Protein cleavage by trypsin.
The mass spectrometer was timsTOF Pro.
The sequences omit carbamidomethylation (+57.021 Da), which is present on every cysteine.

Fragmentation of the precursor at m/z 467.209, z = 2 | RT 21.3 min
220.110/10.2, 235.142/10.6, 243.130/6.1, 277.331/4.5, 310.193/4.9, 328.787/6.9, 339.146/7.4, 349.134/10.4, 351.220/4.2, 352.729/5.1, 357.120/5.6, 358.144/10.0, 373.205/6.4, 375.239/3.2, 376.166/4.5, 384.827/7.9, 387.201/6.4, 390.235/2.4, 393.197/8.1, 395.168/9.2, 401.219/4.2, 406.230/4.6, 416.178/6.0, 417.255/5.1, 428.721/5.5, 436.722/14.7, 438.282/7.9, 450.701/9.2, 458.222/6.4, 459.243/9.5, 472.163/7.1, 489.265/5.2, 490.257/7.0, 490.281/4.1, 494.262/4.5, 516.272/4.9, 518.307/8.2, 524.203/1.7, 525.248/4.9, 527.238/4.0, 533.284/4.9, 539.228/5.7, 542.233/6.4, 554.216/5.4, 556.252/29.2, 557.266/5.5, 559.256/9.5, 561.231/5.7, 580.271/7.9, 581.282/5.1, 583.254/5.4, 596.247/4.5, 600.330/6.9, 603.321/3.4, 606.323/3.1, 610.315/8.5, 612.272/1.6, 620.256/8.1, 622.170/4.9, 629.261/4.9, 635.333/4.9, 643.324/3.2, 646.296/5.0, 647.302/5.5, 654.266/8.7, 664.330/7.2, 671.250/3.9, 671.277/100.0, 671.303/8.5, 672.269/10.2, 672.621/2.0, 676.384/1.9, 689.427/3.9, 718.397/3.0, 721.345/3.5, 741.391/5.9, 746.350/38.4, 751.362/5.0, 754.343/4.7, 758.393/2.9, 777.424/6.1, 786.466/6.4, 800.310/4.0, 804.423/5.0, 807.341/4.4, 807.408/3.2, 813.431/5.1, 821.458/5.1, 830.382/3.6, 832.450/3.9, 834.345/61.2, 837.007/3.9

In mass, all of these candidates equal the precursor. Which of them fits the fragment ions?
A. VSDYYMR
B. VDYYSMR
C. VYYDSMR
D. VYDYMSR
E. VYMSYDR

Option D, VYDYMSR. Matched b and y ions per candidate: 1 for A, 3 for B, 3 for C, 5 for D and 2 for E.

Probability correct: 0.98
Peak identities:
  671.277 y5
  834.345 y6
  556.252 y4
  235.142 a2
  672.269 b5
  654.266 b5-H2O
  393.197 y3
  539.228 y4-NH3
  376.166 y3-NH3